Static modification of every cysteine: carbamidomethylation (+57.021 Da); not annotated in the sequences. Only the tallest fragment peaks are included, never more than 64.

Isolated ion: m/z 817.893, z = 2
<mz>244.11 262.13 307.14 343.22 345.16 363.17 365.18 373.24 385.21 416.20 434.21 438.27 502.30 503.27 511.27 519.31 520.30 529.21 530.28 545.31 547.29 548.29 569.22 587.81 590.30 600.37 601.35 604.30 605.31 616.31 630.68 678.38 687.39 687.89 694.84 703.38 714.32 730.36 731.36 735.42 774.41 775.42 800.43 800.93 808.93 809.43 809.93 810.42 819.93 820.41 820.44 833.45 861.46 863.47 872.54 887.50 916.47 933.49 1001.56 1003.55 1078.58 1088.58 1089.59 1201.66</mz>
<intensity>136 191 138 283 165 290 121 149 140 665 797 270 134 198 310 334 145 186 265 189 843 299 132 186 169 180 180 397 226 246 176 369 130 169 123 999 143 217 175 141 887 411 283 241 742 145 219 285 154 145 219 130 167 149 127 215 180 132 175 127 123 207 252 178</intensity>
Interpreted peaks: 244.11 b2-H2O+, 262.13 b2+, 343.22 y3-NH3+, 345.16 b3-H2O+, 363.17 b3+, 416.20 b4-H2O+, 434.21 b4+, 519.31 a5+, 529.21 b5-H2O+, 547.29 b5+, 548.29 b5+ isotope, 601.35 y11++, 604.30 y5+, 616.31 b6-H2O+, 678.38 y13-H2O++, 687.39 y13++, 703.38 y6+, 730.36 b7-H2O+, 774.41 y7+, 775.42 y7+ isotope, 808.93 prec-H2O++, 833.45 a8+, 861.46 b8+, 887.50 y8+, 1001.56 y9+, 1003.55 a10+, 1088.58 y10+, 1201.66 y11+
Hits: {"CTTALSNIAVDEANR": "99%"}
PTMs: only the fixed ones; Theoretical neutral mass: 1633.7730 Da; Matched intensity: 60%; Backbone bonds with an ion: 9 of 14; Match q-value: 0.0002; Taxon: Saccharomyces cerevisiae; Precursor neutral mass: 1633.771 Da; Termini: one end was not made by the enzyme; Order not fixed by the main ion series: C1-T2, D11-R15

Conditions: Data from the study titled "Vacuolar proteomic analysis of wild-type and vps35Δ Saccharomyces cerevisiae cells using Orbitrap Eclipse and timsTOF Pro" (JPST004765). Biological source: Saccharomyces cerevisiae. The sample: strain: BY4741; material: isolated vacuoles; genotype: wild type; time: stationary phase. The protease used was trypsin. Fragment masses are of low resolution, good to about 0.5 m/z.